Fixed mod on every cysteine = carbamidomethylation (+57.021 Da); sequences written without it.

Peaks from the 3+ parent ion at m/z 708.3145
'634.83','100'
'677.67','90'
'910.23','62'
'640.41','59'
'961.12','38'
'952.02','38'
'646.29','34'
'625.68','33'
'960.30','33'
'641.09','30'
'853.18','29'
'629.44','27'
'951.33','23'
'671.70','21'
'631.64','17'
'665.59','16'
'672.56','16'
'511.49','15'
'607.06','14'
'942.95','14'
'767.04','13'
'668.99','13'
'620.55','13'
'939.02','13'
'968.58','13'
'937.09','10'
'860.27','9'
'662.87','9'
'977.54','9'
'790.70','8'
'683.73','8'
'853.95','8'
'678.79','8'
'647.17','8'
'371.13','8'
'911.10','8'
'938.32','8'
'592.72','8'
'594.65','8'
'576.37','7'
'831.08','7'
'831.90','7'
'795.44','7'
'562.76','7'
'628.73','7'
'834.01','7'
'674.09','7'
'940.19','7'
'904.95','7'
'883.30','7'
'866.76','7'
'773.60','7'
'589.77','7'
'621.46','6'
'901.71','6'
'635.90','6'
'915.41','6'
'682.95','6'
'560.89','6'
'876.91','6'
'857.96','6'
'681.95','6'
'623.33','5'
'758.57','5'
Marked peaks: 790.70 (y14(2+)) | 876.91 (y16(2+) +GD) | 371.13 (b4) | 511.49 (b10(2+)) | 560.89 (b11(2+) +V) | 629.44 (b12(2+) +H) | 767.04 (b14(2+) +QF) | 795.44 (b15(2+) +G) | 853.18 (b16(2+) +D) | 910.23 (b17(2+) +N) | 607.06 (b17(3+)) | 960.30 (b18(2+) +T) | 620.55 (y11(2+) or b12-18(2+))
Proposed peptide: GLAEGDHGFHVHQFGDNTQG
Reliability: near certain
PTMs: none | Molecular formula: C91H127N29O31 | Calculated monoisotopic mass: 2121.9253 Da | Intensity explained: 23% | Bonds covered: 10 of 19 | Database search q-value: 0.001 | Protein: Superoxide dismutase [Cu-Zn] (SOD1, P04178) | Species: Sus scrofa | Precursor neutral mass: 2121.922 Da | Cleavage: one end was not made by the enzyme | Order taken from the database: G1-E4, G5-D6, H7-H10, Q13-F14, Q19-G20

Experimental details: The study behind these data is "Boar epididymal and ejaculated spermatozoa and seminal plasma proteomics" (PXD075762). Sample species: Sus scrofa domesticus. Sample details: strain: Pietrain; material: ejaculated spermatozoa; health: mature fertile; fraction: gel band 17; extract: SDS extraction, SDS-PAGE in-gel tryptic digest. Proteins were digested with trypsin. Instrument: LTQ Orbitrap Velos, CID. The fragment scans are low resolution (about ±0.5 m/z).